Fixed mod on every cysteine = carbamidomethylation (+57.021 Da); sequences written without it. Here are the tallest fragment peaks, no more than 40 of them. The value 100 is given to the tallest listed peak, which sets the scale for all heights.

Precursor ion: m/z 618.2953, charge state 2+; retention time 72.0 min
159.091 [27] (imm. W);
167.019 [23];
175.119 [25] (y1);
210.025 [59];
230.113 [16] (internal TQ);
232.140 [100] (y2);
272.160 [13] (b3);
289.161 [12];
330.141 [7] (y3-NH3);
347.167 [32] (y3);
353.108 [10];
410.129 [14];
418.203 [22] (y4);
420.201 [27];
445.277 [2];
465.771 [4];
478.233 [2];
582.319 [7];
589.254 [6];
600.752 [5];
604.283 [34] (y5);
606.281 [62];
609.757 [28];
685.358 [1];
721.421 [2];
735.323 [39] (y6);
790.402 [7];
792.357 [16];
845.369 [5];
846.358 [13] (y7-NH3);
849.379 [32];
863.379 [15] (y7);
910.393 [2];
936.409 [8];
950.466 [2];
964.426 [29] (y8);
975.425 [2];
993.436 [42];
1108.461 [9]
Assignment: TGLTQMWAN[+0.9840]GR (99%)
Monoisotopic mass: 1234.5765 Da
Bonds covered: 8 of 10
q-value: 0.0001
From protein: Pentraxin family member (CRP, B5X672)
Residues whose order the peaks leave open: T1-L3

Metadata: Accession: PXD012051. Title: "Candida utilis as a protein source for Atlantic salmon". Species of origin: Salmo salar. Sample details: material: blood plasma. Protein digestion was performed with trypsin. Measured on Q Exactive.